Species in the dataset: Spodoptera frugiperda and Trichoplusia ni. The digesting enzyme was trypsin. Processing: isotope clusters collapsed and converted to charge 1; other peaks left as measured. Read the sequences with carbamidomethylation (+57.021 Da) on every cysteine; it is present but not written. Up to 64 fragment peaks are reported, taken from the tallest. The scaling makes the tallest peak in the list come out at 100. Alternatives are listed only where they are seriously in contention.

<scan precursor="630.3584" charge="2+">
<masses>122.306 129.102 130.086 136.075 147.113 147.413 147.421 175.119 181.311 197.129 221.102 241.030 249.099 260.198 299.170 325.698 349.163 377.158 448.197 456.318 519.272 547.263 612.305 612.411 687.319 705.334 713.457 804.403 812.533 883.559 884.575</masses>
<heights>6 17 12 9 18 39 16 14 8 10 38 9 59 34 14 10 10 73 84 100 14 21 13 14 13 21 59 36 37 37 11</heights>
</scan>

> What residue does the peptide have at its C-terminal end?
K, lysine.

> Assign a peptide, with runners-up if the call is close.
[Gln->pyro-Glu]-QHQAVTGVPVLK
ID confidence: 0.99

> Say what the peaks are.
147.113 [y1 +K], 260.198 [y2 +L], 456.318 [y4 +PV], 612.411 [y6 +GV], 713.457 [y7 +T], 812.533 [y8 +V], 883.559 [y9 +A], 249.099 [b2 +[Gln->pyro-Glu]-QH], 377.158 [b3 +Q], 448.197 [b4 +A], 547.263 [b5 +V], 705.334 [b7 +TG], 804.403 [b8 +V], 129.102 [y1-H2O], 130.086 [y1-NH3], 687.319 [b7-H2O], 221.102 [a2], 349.163 [a3], 519.272 [a5], 197.129 [int(VP)], 299.170 [int(QAV)]

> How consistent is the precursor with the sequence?
The error is -0.9 ppm, given a calculated m/z of 630.3590.

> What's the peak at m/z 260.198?
mz=260.198; ion=y2; description=the last 2 residues (LK), charge 1+

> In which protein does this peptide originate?
[histone H3]-dimethyl-L-lysine(36) demethylase (LOC113502805, A0A7E5WHS6, Trichoplusia ni), residues 422 to 433.